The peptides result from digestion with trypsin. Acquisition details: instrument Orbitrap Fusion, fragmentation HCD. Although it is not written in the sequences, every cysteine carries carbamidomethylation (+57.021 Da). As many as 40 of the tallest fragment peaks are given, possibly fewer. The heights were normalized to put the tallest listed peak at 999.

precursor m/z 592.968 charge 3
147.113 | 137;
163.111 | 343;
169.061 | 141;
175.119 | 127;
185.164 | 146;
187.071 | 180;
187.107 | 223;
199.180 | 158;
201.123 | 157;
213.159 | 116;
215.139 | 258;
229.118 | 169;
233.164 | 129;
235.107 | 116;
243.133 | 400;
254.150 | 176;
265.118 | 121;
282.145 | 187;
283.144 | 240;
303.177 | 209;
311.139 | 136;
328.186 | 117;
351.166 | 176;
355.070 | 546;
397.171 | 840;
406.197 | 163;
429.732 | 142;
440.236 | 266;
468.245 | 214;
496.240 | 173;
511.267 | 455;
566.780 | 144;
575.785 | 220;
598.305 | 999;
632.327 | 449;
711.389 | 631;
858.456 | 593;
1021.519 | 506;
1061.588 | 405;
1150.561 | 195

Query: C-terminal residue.
R, arginine.

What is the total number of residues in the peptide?
Peptide length = 16 residues.

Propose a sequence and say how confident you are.
EGLDVLEYFISAHGAR - 99%

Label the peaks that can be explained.
598.305 = y6 | 397.171 = b4-18 | 711.389 = y7 | 858.456 = y8 | 1021.519 = y9 | 511.267 = y5 | 632.327 = y11^2+ | 243.133 = internal-LE | 440.236 = y4 | 215.139 = internal-LE-28 | 283.144 = internal-YF-28 | 575.785 = y10^2+ | 303.177 = y3 | 1150.561 = y10 | 282.145 = b3-18 | 187.071 = b2 | 496.240 = b5-18 | 229.118 = internal-LD | 406.197 = internal-LEY | 201.123 = internal-IS | 185.164 = internal-VL-28 | 566.780 = y10-18^2+ | 429.732 = y8^2+ | 169.061 = b2-18 | 311.139 = internal-YF | 175.119 = y1 | 328.186 = internal-LDV | 213.159 = internal-VL

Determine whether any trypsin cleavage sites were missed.
Missed cleavages: none.

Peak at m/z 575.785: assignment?
m/z 575.785, ion y10^2+, the last 10 residues (EYFISAHGAR), charge 2+.

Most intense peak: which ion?
Peak m/z 598.305 -> y6: the last 6 residues (SAHGAR), charge 1+.

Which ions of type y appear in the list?
y1, y3, y4, y5, y6, y7, y8, y9, y10 and y11.